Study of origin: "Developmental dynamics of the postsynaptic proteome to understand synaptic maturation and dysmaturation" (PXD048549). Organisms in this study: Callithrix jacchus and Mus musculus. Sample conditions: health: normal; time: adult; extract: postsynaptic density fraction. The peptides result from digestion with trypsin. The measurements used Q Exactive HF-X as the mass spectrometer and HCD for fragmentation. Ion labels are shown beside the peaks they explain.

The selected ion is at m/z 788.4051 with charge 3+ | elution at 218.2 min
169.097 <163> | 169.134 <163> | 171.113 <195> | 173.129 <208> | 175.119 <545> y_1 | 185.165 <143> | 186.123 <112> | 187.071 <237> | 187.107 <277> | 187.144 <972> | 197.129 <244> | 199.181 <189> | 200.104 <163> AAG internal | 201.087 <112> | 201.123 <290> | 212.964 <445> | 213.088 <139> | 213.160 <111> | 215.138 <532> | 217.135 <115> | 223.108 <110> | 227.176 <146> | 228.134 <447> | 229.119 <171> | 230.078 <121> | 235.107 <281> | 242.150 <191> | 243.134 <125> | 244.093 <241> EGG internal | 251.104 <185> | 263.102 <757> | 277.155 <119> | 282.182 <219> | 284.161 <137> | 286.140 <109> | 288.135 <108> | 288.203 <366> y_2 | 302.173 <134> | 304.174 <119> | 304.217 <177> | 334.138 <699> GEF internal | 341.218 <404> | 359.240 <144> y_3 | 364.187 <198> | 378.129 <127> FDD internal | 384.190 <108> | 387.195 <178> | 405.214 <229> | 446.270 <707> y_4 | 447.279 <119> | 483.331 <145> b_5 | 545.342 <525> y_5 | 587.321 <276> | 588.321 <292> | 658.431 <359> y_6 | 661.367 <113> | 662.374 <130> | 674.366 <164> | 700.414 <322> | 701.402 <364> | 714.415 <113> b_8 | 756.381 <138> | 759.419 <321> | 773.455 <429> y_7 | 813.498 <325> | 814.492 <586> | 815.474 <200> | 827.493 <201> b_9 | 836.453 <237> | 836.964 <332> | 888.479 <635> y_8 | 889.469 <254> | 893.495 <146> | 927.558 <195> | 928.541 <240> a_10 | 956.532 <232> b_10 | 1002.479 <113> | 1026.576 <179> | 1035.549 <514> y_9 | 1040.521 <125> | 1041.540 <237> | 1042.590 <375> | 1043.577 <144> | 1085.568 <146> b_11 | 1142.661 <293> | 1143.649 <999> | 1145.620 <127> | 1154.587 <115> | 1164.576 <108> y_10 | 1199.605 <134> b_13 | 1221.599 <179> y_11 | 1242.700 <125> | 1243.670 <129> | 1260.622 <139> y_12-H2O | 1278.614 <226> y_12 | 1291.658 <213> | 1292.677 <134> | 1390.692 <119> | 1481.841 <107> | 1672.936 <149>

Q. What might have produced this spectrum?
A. KVLAAGSSLEEGGEFDDLVSALR
Assignment confidence: 99%

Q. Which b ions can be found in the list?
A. b5, b8, b9, b10, b11 and b13.

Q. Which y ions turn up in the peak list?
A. y1, y2, y3, y4, y5, y6, y7, y8, y9, y10, y11 and y12.